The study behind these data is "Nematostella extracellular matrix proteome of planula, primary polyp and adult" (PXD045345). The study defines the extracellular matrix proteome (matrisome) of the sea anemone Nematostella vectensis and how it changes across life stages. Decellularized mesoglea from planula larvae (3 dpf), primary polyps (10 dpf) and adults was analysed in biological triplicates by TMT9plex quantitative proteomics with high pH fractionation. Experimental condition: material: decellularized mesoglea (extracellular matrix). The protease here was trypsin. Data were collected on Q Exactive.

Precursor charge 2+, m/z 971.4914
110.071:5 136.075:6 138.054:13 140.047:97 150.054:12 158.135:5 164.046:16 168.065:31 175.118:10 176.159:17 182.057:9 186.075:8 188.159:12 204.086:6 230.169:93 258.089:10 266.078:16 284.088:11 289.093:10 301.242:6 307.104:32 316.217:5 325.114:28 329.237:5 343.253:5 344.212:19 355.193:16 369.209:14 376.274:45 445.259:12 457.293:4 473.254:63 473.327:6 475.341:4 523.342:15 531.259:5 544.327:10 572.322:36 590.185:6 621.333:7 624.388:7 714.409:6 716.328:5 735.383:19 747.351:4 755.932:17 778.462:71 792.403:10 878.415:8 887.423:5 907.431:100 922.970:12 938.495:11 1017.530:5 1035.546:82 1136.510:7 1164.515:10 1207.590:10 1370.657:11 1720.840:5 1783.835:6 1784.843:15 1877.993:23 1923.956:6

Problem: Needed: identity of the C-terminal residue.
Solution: K, lysine.

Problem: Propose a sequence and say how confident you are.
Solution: [+229.1629]-NEVYGDPC[+57.0215]PGTFK[+229.1629]
Chance of being right: 99%
Could also be: none close

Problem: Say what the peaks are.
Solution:
376.274,y1
523.342,y2
624.388,y3
778.462,y5
938.495,y6
1035.546,y7
1207.590,y9
1370.657,y10
344.212,b1
473.254,b2
572.322,b3
735.383,b4
792.403,b5
907.431,b6
1164.515,b8
1017.530,y7-H2O
316.217,a1
445.259,a2
544.327,a3
258.089,internal PC[+57.0215]
136.075,imm Y
230.169,tag ion

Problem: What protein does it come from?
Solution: SUEL-type lectin domain-containing protein (NEMVEDRAFT_v1g124735, A7SND7), residues 69 to 81; the same sequence is also encoded elsewhere (other genes: 1).

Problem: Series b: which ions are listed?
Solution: b1, b2, b3, b4, b5, b6 and b8.

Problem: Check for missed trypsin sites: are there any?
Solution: Zero missed sites.

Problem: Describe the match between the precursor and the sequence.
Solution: Theory gives m/z 971.4927; the error is then -1.3 ppm.